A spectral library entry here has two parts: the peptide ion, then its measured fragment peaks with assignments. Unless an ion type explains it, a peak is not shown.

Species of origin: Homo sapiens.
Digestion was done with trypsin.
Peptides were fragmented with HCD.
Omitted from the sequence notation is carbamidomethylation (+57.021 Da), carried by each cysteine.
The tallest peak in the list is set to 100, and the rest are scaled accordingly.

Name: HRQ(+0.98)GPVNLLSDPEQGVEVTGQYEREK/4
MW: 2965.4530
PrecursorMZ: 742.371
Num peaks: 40
110.071 13 H immonium
129.102 13 y1-18
136.076 8 Y immonium
201.124 4 internal LS
227.103 14 internal PE
289.146 14 b5(2+)
294.169 9 b2
338.679 20 b6(2+)
355.163 13 internal PEQ
395.701 100 b7(2+)
412.186 4 internal PEQG
432.258 5 y3
443.734 6 b8-17(2+)
452.244 53 b8(2+)
480.233 10 b4
508.787 9 b9(2+)
609.817 9 b11(2+)
640.291 6 internal PEQGVE
648.362 6 a6
676.352 14 b6
697.850 5 y12(2+)
724.360 10 y5
752.875 6 y13-18(2+)
753.364 7 y13-17(2+)
761.867 8 y13(2+)
790.398 24 b7
826.395 4 y14(2+)
852.435 4 y6
866.425 6 y15-17(2+)
874.928 59 y15(2+)
903.481 11 b8
909.435 15 y7
975.966 15 y17(2+)
1010.484 28 y8
1032.489 13 y18(2+)
1109.561 15 y9
1218.632 7 b11
1238.596 22 y10
1337.683 5 y11
1394.688 16 y12
P(correct): 0.95

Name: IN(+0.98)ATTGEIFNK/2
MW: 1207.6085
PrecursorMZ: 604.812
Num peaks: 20
120.081 23 F immonium
129.102 42 y1-18
130.086 9 y1-17
145.097 14 internal AT-28
147.113 18 y1
173.092 8 internal AT
187.071 10 internal N(+0.98)A
201.123 51 a2
229.118 100 b2
261.157 29 y2
270.109 12 internal N(+0.98)AT-18
288.121 26 internal N(+0.98)AT
300.157 25 b3
408.224 45 y3
521.310 23 y4
707.372 35 y6
808.424 36 y7
909.471 26 y8
980.506 25 y9
1095.516 22 y10
P(correct): 0.99

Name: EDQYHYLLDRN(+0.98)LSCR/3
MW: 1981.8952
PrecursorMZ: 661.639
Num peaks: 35
110.071 68 H immonium
112.087 5 R-17 immonium
133.043 5 C(cam) immonium
136.075 17 Y immonium
158.093 5 y1-17
175.119 23 y1
217.082 6 a2
227.066 18 b2-18
244.093 17 internal DQ
273.134 11 internal YH-28
301.129 20 internal YH
355.124 24 b3-18
373.134 15 b3
403.700 31 y6(2+)
422.181 8 y3
461.212 7 y7(2+)
517.755 15 y8(2+)
535.265 25 y4
574.295 49 y9(2+)
618.624 5 y14(3+)
650.292 19 y5
655.249 6 b5-18
655.637 25 parent-18(3+)
655.831 100 y10(2+)
655.970 35 parent-18(3+) isotope
673.258 5 b5
715.843 10 y11-17(2+)
724.359 93 y11(2+)
805.891 54 y12(2+)
818.312 5 b6-18
861.409 9 y13-17(2+)
869.920 13 y13(2+)
904.391 11 y7-17
927.429 8 y14(2+)
1017.478 8 y8-17
P(correct): 0.99

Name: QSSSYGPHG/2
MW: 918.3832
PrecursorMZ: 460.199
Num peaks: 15
110.071 100 H immonium
136.075 14 Y immonium
188.102 5 a2
198.087 10 b2-18
199.071 7 b2-17
213.098 23 y2
216.098 15 b2
292.141 11 y3-18
310.151 10 y3
367.173 19 y4
451.192 9 parent-18(2+)
530.238 13 y5
592.236 14 b6-18
617.268 9 y6
704.298 8 y7
P(correct): 0.99